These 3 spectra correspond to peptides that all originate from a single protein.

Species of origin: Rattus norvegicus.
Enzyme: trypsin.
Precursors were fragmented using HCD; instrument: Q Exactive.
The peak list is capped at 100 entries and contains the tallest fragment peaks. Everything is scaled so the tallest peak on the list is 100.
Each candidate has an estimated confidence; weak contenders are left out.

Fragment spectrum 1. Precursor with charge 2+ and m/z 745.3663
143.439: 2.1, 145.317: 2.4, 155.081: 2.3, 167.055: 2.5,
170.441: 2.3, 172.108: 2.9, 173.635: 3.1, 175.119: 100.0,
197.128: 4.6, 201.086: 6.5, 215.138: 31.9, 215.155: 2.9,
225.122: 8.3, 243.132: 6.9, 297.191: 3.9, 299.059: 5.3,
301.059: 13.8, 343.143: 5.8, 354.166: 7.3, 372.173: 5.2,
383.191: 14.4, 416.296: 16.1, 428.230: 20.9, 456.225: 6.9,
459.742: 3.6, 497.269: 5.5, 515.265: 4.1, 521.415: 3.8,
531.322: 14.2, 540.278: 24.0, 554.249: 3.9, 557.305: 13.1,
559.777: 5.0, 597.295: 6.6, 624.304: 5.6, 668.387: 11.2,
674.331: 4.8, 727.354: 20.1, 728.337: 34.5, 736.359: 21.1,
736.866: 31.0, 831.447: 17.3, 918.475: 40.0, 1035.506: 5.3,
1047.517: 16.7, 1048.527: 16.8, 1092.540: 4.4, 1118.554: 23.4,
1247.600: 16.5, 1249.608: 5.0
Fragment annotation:
y1: 175.119
internal EA: 201.086
a2: 215.138
b2-H2O: 225.122
b2: 243.132
b3-H2O: 354.166
b3: 372.173
y3: 416.296
y7(2+): 459.742
y8-H2O(2+): 515.265
y4: 531.322
b5-H2O: 554.249
y9(2+): 559.777
y10(2+): 624.304
y5: 668.387
prec-H2O(2+): 736.359
prec-H2O(2+) iso1: 736.866
y6: 831.447
y7: 918.475
y8: 1047.517
y8 iso1: 1048.527
y9: 1118.554
y10: 1247.600
Candidates:
- ELEAESYHDIKR (confidence 0.99)

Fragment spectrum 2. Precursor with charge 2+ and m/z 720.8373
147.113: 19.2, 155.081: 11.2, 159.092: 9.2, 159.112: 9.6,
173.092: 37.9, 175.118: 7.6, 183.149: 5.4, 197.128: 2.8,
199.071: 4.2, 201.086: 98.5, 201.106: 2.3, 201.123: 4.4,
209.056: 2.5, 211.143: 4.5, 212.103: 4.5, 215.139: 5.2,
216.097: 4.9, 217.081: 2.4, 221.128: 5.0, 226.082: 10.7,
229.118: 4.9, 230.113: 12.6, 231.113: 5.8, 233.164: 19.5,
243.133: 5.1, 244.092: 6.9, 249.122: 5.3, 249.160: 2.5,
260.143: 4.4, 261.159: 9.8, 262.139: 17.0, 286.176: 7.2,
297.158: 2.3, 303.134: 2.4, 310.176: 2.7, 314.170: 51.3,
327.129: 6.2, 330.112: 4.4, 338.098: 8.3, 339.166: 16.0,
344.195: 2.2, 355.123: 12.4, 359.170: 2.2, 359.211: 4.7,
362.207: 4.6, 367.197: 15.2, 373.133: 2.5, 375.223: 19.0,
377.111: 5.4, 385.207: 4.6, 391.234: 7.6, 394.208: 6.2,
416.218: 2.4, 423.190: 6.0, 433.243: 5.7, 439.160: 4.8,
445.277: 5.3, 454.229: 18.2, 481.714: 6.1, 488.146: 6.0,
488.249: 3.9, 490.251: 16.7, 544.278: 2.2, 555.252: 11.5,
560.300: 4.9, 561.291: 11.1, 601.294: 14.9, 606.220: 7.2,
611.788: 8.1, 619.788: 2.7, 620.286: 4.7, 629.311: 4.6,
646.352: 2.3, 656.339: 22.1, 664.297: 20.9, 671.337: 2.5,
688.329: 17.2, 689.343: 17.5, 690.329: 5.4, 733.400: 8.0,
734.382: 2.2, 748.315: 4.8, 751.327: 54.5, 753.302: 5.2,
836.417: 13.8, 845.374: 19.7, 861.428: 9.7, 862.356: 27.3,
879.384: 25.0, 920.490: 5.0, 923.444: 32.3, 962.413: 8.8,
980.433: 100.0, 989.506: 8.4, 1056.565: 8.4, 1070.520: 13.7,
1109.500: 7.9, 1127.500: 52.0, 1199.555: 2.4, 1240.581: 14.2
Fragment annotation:
y1: 147.113
a2: 173.092
b2: 201.086
internal DL-CO: 201.123
internal TQ-H2O: 212.103
internal EL-CO: 215.139
internal QS: 216.097
internal FT-CO: 221.128
internal DL: 229.118
internal TQ: 230.113
internal FT-H2O: 231.113
internal LF-CO: 233.164
internal EL: 243.133
internal FT: 249.122
internal LF: 261.159
y2: 262.139
a3: 286.176
b3: 314.170
internal LFT-H2O: 344.195
internal LFT: 362.207
y3: 375.223
internal SCAD: 377.111
y9-H2O(2+): 481.714
y4: 490.251
b5-H2O: 544.278
y10-H2O(2+): 555.252
y5: 561.291
y11-H2O(2+): 611.788
y6: 664.297
y7: 751.327
y8-NH3: 862.356
y8: 879.384
y9-H2O: 962.413
y9: 980.433
y10-H2O: 1109.500
y10: 1127.500
y11: 1240.581
Candidates:
- AELFTQSCADLDK (confidence 0.99)

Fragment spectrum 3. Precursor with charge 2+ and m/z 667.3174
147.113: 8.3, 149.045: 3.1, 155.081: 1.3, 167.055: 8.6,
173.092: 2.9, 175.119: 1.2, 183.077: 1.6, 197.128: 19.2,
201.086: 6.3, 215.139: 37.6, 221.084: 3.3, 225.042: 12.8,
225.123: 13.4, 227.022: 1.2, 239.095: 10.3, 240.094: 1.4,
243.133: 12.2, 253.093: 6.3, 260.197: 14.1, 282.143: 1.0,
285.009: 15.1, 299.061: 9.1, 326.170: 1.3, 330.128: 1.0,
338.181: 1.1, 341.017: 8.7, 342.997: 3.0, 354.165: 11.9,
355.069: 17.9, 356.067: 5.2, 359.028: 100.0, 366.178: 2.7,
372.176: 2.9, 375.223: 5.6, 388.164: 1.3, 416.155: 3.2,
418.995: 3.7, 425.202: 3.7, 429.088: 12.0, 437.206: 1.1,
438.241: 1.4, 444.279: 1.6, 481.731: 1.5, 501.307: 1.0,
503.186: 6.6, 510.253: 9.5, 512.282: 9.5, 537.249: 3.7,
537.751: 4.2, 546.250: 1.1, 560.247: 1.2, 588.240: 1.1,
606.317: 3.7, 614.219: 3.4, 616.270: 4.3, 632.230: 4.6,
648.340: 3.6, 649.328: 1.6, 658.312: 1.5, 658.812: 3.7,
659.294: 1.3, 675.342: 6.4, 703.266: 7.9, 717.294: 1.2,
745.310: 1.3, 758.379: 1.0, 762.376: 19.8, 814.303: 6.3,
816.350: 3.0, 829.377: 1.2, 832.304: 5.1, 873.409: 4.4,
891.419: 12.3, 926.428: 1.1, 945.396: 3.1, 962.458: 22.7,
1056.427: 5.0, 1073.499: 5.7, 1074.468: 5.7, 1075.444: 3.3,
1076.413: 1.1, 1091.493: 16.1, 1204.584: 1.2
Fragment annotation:
y1: 147.113
internal EA-CO: 173.092
internal EA-H2O: 183.077
internal EA: 201.086
a2: 215.139
b2-H2O: 225.123
b2: 243.133
internal HD: 253.093
y2: 260.197
internal EAE: 330.128
b3-H2O: 354.165
internal HDI: 366.178
b3: 372.176
y3: 375.223
internal SYH: 388.164
internal YHD: 416.155
b4-H2O: 425.202
y7-H2O(2+): 437.206
y8(2+): 481.731
internal SYHD: 503.186
y4: 512.282
y9-H2O(2+): 537.249
y9-H2O(2+) iso1: 537.751
y9(2+): 546.250
prec-H2O(2+): 658.312
b6: 659.294
y5: 675.342
y6: 762.376
y7-H2O: 873.409
y7: 891.419
y8: 962.458
b9-H2O: 1056.427
y9-NH3: 1074.468
y9: 1091.493
y10: 1204.584
Candidates:
- ELEAESYHDIK (confidence 0.99)

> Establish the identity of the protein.
Spectrin beta chain (Sptbn1, A6JQC5).